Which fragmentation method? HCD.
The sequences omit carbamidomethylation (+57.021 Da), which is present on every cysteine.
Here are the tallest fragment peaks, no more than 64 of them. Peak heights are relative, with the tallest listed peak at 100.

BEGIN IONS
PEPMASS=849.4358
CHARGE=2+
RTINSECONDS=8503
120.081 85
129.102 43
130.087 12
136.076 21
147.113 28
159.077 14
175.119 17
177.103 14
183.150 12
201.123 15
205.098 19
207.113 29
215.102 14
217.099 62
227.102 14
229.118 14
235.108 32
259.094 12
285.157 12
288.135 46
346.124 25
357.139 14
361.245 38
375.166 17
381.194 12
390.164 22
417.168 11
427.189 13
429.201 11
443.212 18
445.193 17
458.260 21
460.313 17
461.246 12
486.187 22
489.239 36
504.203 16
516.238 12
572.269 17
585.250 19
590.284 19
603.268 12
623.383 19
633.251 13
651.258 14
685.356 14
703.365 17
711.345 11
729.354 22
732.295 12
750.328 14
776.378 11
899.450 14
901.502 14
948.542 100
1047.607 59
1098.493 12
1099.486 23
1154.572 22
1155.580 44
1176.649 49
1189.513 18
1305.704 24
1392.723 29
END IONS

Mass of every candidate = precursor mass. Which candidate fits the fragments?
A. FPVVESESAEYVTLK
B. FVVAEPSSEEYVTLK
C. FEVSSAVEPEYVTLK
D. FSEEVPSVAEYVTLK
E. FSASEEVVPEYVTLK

Answer E: FSASEEVVPEYVTLK.

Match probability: 99%
Marked peaks: 147.11: y1+ +K | 361.25: y3+ +TL | 460.31: y4+ +V | 623.38: y5+ +Y | 948.54: y8+ +VPE | 1047.61: y9+ +V | 1176.65: y10+ +E | 1305.70: y11+ +E | 1392.72: y12+ +S | 235.11: b2+ +FS | 651.26: b6+ | 750.33: b7+ +V | 129.10: y1-H2O+ | 130.09: y1-NH3+ | 217.10: b2-H2O+ | 288.14: b3-H2O+ | 375.17: b4-H2O+ | 504.20: b5-H2O+ | 633.25: b6-H2O+ | 207.11: a2+ | 159.08: internal SA | 201.12: internal VT | 227.10: internal PE | 229.12: internal EV | 259.09: internal EE | 346.12: internal SEE | 390.16: internal PEY | 445.19: internal SEEV | 590.28: internal PEYVT | 703.37: internal PEYVTL | 120.08: immonium F | 136.08: immonium Y